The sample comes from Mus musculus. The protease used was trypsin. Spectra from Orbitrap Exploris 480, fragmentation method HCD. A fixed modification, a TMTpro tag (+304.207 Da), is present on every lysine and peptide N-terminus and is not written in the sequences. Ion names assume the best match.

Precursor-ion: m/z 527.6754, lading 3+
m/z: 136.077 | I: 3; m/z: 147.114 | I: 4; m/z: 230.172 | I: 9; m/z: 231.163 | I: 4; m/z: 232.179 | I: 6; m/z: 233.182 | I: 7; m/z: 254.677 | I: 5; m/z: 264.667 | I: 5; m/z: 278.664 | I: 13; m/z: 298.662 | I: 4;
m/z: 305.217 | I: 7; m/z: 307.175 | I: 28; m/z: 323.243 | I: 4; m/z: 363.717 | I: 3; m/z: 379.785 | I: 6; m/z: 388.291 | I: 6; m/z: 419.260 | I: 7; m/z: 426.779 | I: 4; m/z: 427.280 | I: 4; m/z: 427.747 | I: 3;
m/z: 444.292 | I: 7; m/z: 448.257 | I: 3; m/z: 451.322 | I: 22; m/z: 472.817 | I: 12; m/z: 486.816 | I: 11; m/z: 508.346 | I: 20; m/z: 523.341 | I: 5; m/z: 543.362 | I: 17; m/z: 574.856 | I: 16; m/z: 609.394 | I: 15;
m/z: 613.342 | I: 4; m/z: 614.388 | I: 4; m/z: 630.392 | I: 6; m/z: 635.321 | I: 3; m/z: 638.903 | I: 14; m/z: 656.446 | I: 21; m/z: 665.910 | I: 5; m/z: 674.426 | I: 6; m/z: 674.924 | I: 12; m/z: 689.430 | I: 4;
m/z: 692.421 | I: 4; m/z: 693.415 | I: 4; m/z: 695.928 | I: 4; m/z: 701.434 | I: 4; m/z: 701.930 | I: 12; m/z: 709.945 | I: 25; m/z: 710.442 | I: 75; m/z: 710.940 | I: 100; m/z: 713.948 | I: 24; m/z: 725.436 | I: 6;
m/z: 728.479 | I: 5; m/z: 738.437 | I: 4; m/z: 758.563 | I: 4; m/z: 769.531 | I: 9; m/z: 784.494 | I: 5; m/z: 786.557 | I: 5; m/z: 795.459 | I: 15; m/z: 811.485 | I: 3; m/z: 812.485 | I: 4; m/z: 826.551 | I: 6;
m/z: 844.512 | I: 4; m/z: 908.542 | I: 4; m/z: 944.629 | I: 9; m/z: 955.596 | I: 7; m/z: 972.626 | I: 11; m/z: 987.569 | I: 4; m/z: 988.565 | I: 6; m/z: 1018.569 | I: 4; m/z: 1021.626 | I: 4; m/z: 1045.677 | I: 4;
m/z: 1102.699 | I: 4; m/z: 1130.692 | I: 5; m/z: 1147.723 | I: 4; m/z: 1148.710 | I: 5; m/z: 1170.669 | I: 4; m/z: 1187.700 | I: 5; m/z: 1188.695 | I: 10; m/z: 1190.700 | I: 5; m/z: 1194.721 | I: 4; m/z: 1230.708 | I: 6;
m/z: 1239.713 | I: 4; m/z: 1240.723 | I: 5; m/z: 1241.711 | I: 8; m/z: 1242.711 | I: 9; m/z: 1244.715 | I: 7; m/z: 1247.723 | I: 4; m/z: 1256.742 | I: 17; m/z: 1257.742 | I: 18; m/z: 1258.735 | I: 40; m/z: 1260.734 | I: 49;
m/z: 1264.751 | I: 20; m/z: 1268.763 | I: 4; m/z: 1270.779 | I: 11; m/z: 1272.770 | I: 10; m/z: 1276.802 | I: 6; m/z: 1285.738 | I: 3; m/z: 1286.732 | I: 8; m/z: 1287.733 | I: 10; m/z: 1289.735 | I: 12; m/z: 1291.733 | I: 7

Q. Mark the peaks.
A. 451.322 y1 +K, 508.346 y2 +G, 254.677 y2++, 609.394 y3 +T, 738.437 y4 +E, 795.459 y5 +G, 908.542 y6 +L, 1021.626 y7 +L, 231.163 b1++ +R, 786.557 b4 +VLL, 972.626 b6 +GE, 486.816 b6++, 1130.692 b8 +TG, 543.362 b2-NH3, 656.446 b3-NH3, 769.531 b4-NH3, 826.551 b5-NH3, 955.596 b6-NH3, 758.563 a4, 944.629 a6, 1102.699 a8, 305.217 tag ion

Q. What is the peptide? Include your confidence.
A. RVLLGETGK
Match confidence: 0.99

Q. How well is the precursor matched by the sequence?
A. The expected m/z is 527.6708, making the error +8.7 ppm.